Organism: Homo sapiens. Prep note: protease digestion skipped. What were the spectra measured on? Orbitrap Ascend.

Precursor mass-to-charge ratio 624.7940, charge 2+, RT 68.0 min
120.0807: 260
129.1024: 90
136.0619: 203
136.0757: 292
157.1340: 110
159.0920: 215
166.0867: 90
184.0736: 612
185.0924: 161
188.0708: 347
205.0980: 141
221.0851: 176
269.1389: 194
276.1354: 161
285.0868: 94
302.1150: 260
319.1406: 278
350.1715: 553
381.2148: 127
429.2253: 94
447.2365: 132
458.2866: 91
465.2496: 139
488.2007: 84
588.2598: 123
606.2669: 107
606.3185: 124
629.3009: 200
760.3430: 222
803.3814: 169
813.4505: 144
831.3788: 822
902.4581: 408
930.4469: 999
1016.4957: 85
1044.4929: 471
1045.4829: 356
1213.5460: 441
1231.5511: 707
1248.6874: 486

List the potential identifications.
* RQQTDMAVNW (confidence 99%)

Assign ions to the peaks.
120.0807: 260 unknown
129.1024: 90 unknown
136.0619: 203 unknown
136.0757: 292 unknown
157.1340: 110 unknown
159.0920: 215 imm(W)
166.0867: 90 unknown
184.0736: 612 unknown
185.0924: 161 unknown
188.0708: 347 unknown
205.0980: 141 y1
221.0851: 176 unknown
269.1389: 194 unknown
276.1354: 161 unknown
285.0868: 94 unknown
302.1150: 260 y2-NH3
319.1406: 278 y2
350.1715: 553 unknown
381.2148: 127 unknown
429.2253: 94 unknown
447.2365: 132 unknown
458.2866: 91 unknown
465.2496: 139 unknown
488.2007: 84 unknown
588.2598: 123 unknown
606.2669: 107 unknown
606.3185: 124 unknown
629.3009: 200 b5
760.3430: 222 b6
803.3814: 169 a7
813.4505: 144 unknown
831.3788: 822 b7
902.4581: 408 a8
930.4469: 999 b8
1016.4957: 85 a9
1044.4929: 471 b9
1045.4829: 356 unknown
1213.5460: 441 unknown
1231.5511: 707 unknown
1248.6874: 486 unknown

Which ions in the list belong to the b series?
b5, b6, b7, b8 and b9.

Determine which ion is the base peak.
The peak at m/z 930.4469 is the ion b8, which here means the first 8 residues (RQQTDMAV), charge 1+.

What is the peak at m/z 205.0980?
m/z 205.0980 is labelled y1, which refers to the last residue (W), charge 1+.